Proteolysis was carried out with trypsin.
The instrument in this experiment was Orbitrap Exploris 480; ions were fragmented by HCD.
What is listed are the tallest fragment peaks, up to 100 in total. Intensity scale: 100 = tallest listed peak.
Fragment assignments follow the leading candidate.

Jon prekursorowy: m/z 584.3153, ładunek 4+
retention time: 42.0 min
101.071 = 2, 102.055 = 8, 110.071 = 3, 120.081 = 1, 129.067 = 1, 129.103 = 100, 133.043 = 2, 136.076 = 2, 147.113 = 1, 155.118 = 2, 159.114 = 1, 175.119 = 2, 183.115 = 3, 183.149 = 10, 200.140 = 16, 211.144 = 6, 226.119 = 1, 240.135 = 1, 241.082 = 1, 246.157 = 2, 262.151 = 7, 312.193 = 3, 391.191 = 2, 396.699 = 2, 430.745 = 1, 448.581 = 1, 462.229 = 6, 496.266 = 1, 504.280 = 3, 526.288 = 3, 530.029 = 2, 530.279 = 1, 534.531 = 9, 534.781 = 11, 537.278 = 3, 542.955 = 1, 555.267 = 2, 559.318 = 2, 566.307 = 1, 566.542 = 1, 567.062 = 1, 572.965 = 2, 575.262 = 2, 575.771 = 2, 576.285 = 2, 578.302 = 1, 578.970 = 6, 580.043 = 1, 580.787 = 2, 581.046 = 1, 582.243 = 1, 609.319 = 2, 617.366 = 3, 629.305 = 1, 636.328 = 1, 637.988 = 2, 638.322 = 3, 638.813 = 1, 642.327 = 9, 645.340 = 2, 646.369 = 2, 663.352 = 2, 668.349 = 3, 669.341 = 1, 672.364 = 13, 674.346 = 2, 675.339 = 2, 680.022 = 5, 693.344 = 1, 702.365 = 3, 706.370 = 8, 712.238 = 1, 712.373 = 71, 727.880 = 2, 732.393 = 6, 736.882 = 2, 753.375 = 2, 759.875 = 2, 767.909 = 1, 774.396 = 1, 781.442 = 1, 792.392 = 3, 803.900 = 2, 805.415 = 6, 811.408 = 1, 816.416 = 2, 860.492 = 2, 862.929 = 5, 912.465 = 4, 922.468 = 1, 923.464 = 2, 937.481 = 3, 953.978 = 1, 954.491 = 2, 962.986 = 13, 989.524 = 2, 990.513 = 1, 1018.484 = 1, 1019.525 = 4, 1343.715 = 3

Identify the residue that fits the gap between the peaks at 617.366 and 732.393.
A residue mass of 115.027, that of aspartate (D), matches the observed gap of 115.027.

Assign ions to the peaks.
y(1) +R at 175.12, y(2) +S at 262.15, y(3) +E at 391.19, y(4) +I at 504.28, y(5) +L at 617.37, y(6) +D at 732.39, y(7) +K at 860.49, y(7) 2+ at 430.75, y(8) +E at 989.52, y(9) 2+ +K at 559.32, y(11) +PE at 1343.72, y(11) 2+ at 672.36, y(11) 3+ at 448.58, y(12) 2+ +E at 736.88, y(13) 2+ +H at 805.42, y(13) 3+ at 537.28, y(14) 2+ +D at 862.93, y(15) 2+ +V at 912.47, y(16) 2+ +T at 962.99, y(16) 3+ at 642.33, y(17) 2+ +L at 1019.53, y(17) 3+ at 680.02, y(18) 3+ +P at 712.37, y(18) 4+ at 534.53, b(2) +AK at 200.14, b(9) 2+ at 496.27, b(11) 2+ +PE at 609.32, y(11)-H2O 2+ at 663.35, y(12)-H2O 2+ at 727.88, y(16)-H2O 2+ at 953.98, b(2)-NH3 at 183.12, int PL-CO at 183.15, int PL at 211.14, int PLT at 312.19, int PLTVD at 526.29, imm. E at 102.06, imm. H at 110.07, y(18) 4+ M+1 at 534.78

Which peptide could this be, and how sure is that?
AKPLTVDHEPEKEKDLIESR
Estimated probability: 0.99
Other possibilities: none in contention